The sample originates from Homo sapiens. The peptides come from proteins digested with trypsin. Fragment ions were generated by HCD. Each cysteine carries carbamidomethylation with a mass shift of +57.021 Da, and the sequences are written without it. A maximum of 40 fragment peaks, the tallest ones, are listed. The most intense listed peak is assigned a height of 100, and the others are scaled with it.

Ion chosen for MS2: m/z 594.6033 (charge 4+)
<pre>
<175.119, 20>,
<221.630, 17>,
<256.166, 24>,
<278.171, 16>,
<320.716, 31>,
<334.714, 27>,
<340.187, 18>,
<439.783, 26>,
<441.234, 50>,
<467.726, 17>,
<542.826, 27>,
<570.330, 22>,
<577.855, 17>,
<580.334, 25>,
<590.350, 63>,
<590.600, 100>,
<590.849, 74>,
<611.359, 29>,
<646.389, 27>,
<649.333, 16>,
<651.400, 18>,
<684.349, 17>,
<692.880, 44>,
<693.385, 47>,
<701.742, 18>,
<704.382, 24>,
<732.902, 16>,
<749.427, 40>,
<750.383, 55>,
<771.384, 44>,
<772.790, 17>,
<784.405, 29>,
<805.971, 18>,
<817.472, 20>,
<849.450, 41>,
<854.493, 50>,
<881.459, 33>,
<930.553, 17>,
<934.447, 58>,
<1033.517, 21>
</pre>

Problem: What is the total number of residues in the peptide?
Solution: A total of 19 residues.

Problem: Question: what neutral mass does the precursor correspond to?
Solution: Neutral mass = 4 × (m/z − 1.00728) = 2374.384 Da.

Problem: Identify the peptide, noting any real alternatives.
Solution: RRELLPLIYHHLLRAGYVR
Confidence: 99%

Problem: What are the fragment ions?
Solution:
mz,ion
175.12,y1
221.63,b3++
278.17,b4++
334.71,b5++
439.78,b7++
542.83,y9++
577.86,b9++
590.35,precursor-NH3++++
590.60,precursor-NH3++++ isotope
590.85,precursor-NH3++++ 2nd isotope
611.36,y10++
646.39,b10++
651.40,b5-NH3
692.88,y11++
693.39,y11++ isotope
704.38,y6-NH3
749.43,y12++
805.97,y13++
817.47,y7-NH3
854.49,y14++
930.55,y8-NH3

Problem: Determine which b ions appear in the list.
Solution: b3, b4, b5, b7, b9 and b10.

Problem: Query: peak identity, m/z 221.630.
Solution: At m/z 221.630 the ion is b3++, which denotes the first 3 residues (RRE), charge 2+.